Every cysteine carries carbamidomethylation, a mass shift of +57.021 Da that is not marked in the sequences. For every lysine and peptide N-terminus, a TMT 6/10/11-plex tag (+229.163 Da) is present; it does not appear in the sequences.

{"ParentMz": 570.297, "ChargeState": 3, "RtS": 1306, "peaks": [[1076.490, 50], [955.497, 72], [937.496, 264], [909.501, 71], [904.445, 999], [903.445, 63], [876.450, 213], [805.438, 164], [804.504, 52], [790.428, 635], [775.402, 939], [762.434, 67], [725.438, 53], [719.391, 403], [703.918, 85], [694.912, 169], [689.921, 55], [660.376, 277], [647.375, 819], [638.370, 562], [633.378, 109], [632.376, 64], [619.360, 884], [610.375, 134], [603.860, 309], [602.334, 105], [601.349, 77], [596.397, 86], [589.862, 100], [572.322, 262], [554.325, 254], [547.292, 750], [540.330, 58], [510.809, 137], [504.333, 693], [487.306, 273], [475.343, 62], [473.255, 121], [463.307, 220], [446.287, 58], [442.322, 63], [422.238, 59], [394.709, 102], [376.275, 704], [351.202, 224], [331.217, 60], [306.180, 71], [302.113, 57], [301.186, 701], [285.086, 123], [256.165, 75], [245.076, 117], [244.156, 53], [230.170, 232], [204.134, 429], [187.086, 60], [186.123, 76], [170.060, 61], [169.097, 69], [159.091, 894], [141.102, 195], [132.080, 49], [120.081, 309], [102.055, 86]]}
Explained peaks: {"376.28": "y1 +K", "504.33": "y2 +Q", "619.36": "y3 +D", "805.44": "y4 +W", "331.22": "b1 +T", "547.29": "b3 +TD", "660.38": "b4 +I", "775.40": "b5 +D", "904.45": "b6 +E", "487.31": "y2-NH3", "244.16": "y2-NH3++", "601.35": "y3-H2O", "602.33": "y3-NH3", "394.71": "y4-NH3++", "632.38": "a4", "876.45": "a6", "245.08": "internal DE", "302.11": "internal WD", "102.06": "Imm-E", "159.09": "Imm-W", "230.17": "cleaved tag"}
Candidate: TTDIDEWDQK
Probability: 99%
PTMs: only the fixed ones; Formula: C69[13C]8H119N15[15N]2O26; Explained intensity: 50%; Protein match: E3 ubiquitin ligase complex SCF subunit (CTHT_0027110, G0S6W5); Precursor neutral mass: 1707.869 Da; Residues the ladder does not order: T2-D3

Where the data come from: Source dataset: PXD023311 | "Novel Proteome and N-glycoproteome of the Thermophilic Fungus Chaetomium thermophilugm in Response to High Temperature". Source organism: Thermochaetoides thermophila. Recorded for this sample: strain: CGMCC 3.17990; material: mycelium; medium: CCM medium; time: 3 days growth; temperature: 30, 50 and 55 °C mixed in one TMT set; fraction: 2. Digested with trypsin. MS instrument: Q Exactive Plus | fragmentation: HCD.